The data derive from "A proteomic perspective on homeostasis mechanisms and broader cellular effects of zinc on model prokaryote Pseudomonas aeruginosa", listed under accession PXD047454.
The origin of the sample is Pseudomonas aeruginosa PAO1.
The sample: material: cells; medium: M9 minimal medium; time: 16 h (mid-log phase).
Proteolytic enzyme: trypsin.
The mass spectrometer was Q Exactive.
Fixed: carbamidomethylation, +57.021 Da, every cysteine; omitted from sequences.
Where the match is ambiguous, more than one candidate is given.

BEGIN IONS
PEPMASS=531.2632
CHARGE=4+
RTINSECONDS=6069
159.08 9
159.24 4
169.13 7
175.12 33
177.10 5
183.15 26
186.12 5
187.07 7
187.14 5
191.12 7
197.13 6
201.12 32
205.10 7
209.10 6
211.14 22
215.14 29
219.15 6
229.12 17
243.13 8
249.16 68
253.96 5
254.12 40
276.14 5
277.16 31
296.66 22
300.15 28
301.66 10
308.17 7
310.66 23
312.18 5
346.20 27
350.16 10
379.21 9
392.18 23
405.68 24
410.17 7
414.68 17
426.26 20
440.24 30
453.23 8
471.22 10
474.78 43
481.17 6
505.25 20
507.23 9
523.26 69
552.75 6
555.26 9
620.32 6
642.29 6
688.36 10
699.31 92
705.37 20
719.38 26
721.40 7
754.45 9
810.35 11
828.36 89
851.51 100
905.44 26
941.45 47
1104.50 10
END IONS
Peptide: IGHASGPVADLYLEGSDQHR [99%]
PTMs: none
Theoretical neutral mass: 2121.0239 Da
Error: -0.1 ppm
Share of listed intensity explained: 66%
Bonds covered: 15 of 19
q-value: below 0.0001
Annotation: 175.12 is y1 +R; 312.18 is y2 +H; 440.24 is y3 +Q; 555.26 is y4 +D; 642.29 is y5 +S; 699.31 is y6 +G; 350.16 is y6(2+); 828.36 is y7 +E; 414.68 is y7(2+); 941.45 is y8 +L; 471.22 is y8(2+); 1104.50 is y9 +Y; 552.75 is y9(2+); 308.17 is b3 +IGH; 379.21 is b4 +A; 523.26 is b6 +SG; 620.32 is b7 +P; 310.66 is b7(2+); 719.38 is b8 +V; 905.44 is b10 +AD; 453.23 is b10(2+); 810.35 is y7-H2O; 405.68 is y7-H2O(2+); 505.25 is b6-H2O; 301.66 is b7-H2O(2+); 159.08 is internal AS; 169.13 is internal PV-CO; 187.07 is internal AD; 197.13 is internal PV; 201.12 is internal DL-CO; 209.10 is internal HA; 215.14 is internal LE-CO; 229.12 is internal DL; 243.13 is internal LE; 249.16 is internal LY-CO; 277.16 is internal LY; 300.15 is internal ADL